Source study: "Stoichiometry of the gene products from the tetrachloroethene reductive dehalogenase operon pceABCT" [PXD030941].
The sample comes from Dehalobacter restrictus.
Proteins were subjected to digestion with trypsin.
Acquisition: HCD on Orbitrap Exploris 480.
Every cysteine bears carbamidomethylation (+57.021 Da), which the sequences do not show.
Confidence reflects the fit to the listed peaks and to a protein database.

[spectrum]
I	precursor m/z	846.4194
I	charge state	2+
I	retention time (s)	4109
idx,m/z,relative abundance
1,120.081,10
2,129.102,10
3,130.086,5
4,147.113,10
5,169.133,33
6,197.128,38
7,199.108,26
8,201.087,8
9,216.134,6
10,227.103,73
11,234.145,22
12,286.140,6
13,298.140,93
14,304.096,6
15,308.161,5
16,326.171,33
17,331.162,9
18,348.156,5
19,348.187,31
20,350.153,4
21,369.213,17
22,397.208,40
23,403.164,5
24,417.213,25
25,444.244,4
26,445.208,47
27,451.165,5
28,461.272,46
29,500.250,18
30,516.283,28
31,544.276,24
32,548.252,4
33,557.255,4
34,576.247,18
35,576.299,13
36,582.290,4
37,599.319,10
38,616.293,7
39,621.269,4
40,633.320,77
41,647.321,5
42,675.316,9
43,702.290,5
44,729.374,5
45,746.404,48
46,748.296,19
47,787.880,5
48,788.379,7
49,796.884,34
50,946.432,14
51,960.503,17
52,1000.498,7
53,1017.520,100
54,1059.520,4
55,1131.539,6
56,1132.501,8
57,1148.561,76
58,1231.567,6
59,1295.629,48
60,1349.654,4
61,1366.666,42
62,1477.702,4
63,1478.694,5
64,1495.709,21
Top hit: VPEAFMGDVIGDLNSK
Confidence: 99%
Alternatives: none found
Chemical formula: C74H118N18O25S
Backbone bonds with an ion: 14 of 15
From protein: Elongation factor G (GQ588_08695, A0A857DHC2)
Taxon: Dehalobacter restrictus
Order taken from the database: D8-V9
Peak labels: 1017.520 y10; 298.140 internal PEA; 633.320 y6; 1148.561 y11; 227.103 internal PE; 1295.629 y12; 746.404 y7; 445.208 internal PEAF; 461.272 y4; 1366.666 y13; 397.208 b4; 197.128 b2; 796.884 y15^2; 326.171 b3; 169.133 a2; 348.187 y3; 516.283 a5; 199.108 internal PE-CO; 544.276 b5; 234.145 y2; 1495.709 y14; 576.247 internal PEAFM; 369.213 a4; 960.503 y9; 946.432 b9; 576.299 y5; 147.113 y1; 129.102 y1-H2O; 120.081 F immonium; 675.316 b6; 331.162 y3-NH3; 201.087 internal EA; 788.379 y15-NH3^2; 1000.498 y10-NH3; 616.293 y6-NH3; 1231.567 b12; 1131.539 y11-NH3; 286.140 internal IGD; 216.134 y2-H2O; 304.096 internal MGD; 348.156 internal EAF; 130.086 y1-NH3; 451.165 internal FMGD; 647.321 a6; 729.374 y7-NH3; 308.161 b3-H2O; 787.880 y15-H2O^2; 403.164 internal MGDV; 1478.694 y14-NH3; 350.153 internal AFM; 1059.520 b10; 1477.702 y14-H2O; 444.244 y4-NH3